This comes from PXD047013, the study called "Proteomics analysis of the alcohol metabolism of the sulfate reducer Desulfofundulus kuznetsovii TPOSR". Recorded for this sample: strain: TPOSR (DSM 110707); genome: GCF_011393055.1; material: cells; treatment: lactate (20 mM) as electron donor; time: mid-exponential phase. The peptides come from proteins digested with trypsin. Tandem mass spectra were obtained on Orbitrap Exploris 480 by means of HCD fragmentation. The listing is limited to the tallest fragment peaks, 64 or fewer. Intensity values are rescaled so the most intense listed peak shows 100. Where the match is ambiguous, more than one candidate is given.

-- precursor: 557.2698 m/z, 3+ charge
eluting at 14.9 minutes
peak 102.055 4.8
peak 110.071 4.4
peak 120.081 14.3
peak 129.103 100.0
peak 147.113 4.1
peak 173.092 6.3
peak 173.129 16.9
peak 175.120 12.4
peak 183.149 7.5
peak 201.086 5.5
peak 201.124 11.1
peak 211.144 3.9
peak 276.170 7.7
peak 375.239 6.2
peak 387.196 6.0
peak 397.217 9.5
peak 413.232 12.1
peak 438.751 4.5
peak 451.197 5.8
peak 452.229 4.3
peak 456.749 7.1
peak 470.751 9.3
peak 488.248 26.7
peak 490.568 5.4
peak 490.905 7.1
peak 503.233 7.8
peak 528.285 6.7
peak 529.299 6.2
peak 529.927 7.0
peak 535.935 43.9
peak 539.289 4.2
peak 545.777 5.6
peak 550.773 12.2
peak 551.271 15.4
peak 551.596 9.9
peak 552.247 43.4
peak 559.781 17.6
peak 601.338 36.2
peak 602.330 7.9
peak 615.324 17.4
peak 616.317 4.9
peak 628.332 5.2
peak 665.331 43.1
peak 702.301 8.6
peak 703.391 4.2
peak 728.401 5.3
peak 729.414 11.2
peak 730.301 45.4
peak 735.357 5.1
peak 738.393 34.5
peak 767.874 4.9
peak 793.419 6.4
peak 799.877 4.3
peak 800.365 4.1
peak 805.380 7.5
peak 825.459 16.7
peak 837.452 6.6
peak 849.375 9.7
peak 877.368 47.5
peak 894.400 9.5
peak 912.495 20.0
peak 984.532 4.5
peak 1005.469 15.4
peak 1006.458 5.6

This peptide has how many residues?
13 residues long.

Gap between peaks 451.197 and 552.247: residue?
The residue mass of threonine (T) is 101.048, which matches the gap of 101.050.

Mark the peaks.
877.368 [b(7)+], 730.301 [b(6)+], 535.935 [precursor-CH4SO+++], 552.247 [y(4)+], 665.331 [y(5)+], 488.248 [y(4)-CH4SO+], 559.781 [b(9)++], 1005.469 [b(8)+], 551.271 [precursor-H2O+++], 120.081 [F immonium], 175.120 [y(1)+], 550.773 [b(9)-H2O++], 551.596 [precursor-NH3+++], 849.375 [a(7)+], 397.217 [y(6)++], 470.751 [y(7)++], 702.301 [a(6)+], 503.233 [b(8)++], 793.419 [y(6)+], 173.092 [a(2)+], 451.197 [y(3)+], 201.086 [b(2)+], 735.357 [y(11)++], 767.874 [y(12)-CH4SO++], 102.055 [E immonium], 438.751 [y(7)-CH4SO++], 799.877 [y(12)++], 452.229 [y(10)+++]

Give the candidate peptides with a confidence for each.
AEDREEFKLTM[+15.9949]ER
Probability correct: 0.99
Runners-up: nothing close